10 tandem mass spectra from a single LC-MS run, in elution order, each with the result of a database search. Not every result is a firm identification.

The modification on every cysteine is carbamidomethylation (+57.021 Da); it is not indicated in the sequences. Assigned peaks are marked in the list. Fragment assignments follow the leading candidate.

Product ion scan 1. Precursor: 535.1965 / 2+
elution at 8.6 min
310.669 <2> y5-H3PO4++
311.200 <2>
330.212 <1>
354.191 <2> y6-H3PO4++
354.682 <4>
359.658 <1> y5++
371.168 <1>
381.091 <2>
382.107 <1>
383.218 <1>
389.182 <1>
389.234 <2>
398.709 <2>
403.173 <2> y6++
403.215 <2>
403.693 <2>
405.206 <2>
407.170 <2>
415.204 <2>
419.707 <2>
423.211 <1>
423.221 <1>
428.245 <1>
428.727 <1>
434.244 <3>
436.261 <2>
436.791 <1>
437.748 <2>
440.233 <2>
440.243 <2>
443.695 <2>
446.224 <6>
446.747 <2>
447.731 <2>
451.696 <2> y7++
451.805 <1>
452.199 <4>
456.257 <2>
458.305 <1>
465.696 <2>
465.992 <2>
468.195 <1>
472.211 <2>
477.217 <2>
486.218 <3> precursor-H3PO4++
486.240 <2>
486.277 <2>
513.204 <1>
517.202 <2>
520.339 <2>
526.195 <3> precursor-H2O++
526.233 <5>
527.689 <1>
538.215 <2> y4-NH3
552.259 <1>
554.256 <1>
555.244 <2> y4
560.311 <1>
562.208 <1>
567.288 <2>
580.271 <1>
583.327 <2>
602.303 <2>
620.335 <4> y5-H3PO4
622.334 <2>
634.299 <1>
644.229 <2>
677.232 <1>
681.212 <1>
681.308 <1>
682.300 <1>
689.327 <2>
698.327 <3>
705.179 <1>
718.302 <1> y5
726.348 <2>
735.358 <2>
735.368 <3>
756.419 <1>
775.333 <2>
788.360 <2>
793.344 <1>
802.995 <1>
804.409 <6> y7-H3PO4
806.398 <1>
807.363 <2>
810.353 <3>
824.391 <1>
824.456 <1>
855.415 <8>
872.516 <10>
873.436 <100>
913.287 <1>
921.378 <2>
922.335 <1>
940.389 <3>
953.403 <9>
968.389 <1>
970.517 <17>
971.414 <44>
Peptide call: S[Phospho]PSYGRS[Phospho]R (80%)
Observed mass: 1068.378 Da

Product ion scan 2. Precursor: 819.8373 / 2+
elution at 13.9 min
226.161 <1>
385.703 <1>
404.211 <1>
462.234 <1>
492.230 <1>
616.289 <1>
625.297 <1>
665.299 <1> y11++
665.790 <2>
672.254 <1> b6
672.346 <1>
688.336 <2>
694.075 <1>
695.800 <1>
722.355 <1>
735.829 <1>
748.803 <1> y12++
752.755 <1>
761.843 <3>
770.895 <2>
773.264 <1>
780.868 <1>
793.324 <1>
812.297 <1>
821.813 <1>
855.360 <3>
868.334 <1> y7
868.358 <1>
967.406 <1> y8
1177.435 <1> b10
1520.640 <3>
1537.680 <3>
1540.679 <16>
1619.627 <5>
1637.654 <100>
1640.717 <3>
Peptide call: AAS[Phospho]PHQVT[Phospho]PQADEK (90%)
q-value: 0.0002
Taxon: Homo sapiens
Observed mass: 1637.660 Da

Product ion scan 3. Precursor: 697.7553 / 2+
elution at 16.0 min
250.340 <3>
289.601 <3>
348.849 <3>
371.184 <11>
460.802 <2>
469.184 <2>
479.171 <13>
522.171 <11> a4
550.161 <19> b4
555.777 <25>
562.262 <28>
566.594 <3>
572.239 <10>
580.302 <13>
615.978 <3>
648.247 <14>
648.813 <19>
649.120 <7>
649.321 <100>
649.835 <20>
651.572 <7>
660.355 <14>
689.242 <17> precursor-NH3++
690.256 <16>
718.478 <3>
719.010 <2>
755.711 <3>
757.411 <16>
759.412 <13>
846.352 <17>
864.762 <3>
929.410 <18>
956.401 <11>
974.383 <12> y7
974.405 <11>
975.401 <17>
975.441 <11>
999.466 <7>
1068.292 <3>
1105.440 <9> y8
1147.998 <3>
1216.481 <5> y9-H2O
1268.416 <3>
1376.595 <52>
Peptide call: CEMETEY[Phospho]QPK (85%)
Taxon: Homo sapiens
Observed mass: 1393.496 Da

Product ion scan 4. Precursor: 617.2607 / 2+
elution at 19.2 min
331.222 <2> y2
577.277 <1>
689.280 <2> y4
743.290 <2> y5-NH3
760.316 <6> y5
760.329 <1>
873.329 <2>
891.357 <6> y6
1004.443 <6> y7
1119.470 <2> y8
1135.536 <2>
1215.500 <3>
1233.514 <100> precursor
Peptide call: GGDLMAY[Phospho]DRR (99%)
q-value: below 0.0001
Taxon: Homo sapiens
Observed mass: 1232.507 Da

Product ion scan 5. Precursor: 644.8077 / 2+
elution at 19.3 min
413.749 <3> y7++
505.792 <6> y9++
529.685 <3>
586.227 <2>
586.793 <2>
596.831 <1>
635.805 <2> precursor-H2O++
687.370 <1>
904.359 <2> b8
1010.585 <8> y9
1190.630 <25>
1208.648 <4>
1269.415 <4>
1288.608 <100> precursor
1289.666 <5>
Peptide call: [Gln->pyro-Glu]-QS[Phospho]PSPSTRPIR (90%)
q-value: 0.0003
Taxon: Homo sapiens
Observed mass: 1287.601 Da

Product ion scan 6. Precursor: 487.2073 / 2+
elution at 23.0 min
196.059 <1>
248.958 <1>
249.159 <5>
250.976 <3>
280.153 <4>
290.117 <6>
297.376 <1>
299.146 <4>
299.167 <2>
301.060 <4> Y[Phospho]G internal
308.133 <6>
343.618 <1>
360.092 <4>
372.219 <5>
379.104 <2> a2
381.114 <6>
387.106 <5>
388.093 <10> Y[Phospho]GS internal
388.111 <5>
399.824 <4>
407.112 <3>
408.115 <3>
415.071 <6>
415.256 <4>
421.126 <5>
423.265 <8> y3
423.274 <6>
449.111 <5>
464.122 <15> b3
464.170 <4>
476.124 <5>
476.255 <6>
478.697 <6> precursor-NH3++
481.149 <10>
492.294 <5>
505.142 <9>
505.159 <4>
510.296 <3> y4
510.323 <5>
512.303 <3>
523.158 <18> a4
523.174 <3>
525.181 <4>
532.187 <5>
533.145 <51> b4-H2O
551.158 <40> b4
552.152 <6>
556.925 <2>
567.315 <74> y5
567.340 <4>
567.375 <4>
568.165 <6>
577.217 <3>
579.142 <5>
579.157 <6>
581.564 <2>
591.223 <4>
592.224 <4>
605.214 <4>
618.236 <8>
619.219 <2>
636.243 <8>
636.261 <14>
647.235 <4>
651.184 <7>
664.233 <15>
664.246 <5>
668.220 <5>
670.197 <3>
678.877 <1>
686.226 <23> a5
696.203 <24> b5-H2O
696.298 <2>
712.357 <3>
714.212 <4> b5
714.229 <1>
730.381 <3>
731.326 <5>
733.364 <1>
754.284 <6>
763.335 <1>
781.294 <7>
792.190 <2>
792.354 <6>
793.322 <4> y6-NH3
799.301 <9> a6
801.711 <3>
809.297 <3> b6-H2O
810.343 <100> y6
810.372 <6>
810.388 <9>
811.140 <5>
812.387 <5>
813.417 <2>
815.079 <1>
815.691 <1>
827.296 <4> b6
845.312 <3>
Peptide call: YY[Phospho]GSYLK (75%); or Y[Phospho]YGSYLK (20%)
Observed mass: 972.400 Da

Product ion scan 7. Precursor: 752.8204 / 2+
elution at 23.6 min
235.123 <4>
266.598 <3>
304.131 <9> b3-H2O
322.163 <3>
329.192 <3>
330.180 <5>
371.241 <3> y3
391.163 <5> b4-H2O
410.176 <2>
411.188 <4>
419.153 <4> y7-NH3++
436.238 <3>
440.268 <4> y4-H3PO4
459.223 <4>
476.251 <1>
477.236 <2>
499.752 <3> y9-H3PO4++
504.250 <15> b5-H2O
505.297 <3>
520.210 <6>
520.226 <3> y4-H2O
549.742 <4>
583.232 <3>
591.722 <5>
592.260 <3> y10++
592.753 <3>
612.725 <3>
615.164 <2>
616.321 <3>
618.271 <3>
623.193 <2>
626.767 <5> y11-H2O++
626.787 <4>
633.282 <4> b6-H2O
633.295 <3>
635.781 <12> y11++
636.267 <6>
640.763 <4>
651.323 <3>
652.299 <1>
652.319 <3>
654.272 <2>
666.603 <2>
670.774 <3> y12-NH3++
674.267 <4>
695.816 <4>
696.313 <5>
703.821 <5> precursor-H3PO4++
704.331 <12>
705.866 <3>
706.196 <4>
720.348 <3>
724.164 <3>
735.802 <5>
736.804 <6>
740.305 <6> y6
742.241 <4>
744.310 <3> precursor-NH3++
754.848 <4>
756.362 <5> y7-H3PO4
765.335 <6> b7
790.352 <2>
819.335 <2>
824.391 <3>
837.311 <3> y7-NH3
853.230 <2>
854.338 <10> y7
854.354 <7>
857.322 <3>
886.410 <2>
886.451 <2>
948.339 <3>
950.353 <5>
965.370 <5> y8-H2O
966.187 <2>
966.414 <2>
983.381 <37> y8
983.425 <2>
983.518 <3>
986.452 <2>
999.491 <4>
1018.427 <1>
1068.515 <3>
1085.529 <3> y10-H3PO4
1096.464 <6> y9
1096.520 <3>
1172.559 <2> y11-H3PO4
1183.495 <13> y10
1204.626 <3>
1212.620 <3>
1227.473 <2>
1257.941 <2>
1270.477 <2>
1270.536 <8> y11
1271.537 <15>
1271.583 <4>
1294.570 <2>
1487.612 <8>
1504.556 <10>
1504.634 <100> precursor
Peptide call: FSSSIENSDS[Phospho]PVR (98%)
Taxon: Homo sapiens
Observed mass: 1503.626 Da

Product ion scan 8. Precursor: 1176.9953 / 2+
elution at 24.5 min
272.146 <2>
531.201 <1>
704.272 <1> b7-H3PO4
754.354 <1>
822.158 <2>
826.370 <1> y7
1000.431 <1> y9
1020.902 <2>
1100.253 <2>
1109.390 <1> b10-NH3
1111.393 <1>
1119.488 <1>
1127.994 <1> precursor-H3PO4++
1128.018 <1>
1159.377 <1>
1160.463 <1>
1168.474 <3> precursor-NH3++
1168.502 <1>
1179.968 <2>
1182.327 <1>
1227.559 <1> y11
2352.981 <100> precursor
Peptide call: CGTQTSS[Phospho]PQVLNSSASYSENR (40%); or CGTQTS[Phospho]SPQVLNSSASYSENR (10%)
Observed mass: 2351.976 Da

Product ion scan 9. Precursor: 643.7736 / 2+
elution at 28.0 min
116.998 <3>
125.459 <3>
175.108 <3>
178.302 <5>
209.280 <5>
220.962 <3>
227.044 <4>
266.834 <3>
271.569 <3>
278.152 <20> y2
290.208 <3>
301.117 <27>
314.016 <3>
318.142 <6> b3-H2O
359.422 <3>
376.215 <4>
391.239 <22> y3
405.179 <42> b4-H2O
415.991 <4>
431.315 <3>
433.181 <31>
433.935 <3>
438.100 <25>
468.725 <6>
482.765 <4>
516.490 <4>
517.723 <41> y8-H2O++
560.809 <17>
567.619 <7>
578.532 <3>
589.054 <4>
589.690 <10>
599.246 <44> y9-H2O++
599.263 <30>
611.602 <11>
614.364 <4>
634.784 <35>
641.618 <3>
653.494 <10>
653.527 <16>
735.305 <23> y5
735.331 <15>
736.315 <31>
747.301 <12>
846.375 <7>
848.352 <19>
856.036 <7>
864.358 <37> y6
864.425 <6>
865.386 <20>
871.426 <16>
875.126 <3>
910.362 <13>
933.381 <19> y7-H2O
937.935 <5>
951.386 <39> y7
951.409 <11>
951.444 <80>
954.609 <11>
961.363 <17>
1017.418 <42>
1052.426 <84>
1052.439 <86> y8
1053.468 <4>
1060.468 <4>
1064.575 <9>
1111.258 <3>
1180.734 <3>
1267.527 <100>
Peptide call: AYTSETY[Phospho]LMK (99%)
Observed mass: 1285.533 Da

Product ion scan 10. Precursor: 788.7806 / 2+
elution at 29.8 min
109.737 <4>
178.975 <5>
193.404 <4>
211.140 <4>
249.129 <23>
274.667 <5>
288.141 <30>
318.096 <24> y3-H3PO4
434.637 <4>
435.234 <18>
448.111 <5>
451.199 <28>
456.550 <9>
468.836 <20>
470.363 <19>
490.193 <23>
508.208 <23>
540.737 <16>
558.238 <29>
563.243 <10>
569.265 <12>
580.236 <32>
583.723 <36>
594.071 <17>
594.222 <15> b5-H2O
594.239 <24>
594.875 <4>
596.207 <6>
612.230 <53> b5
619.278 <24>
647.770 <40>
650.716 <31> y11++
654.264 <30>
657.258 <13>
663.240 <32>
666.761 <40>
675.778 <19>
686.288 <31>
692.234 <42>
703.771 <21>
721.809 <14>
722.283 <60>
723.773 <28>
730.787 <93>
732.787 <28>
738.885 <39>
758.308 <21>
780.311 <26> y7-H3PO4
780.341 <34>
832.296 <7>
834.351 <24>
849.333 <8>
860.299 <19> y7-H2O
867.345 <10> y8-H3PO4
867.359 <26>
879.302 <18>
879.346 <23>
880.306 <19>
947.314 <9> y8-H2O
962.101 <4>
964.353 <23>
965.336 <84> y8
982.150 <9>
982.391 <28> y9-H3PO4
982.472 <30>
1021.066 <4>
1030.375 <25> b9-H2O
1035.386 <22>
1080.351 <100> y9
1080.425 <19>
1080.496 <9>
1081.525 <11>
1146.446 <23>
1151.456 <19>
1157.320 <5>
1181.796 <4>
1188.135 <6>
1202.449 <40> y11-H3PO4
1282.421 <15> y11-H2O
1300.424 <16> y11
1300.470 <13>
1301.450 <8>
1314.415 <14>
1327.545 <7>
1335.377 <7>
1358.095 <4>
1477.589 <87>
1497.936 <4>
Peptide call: EFGYDSPHDLDS[Phospho]D (65%); or EFGYDS[Phospho]PHDLDSD (25%)
Taxon: Homo sapiens
Observed mass: 1575.547 Da

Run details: The sample was obtained from Homo sapiens. Experimental condition: strain: HEK293T; material: cell lysate; extract: TiO2 phosphopeptide enrichment. enzyme=trypsin.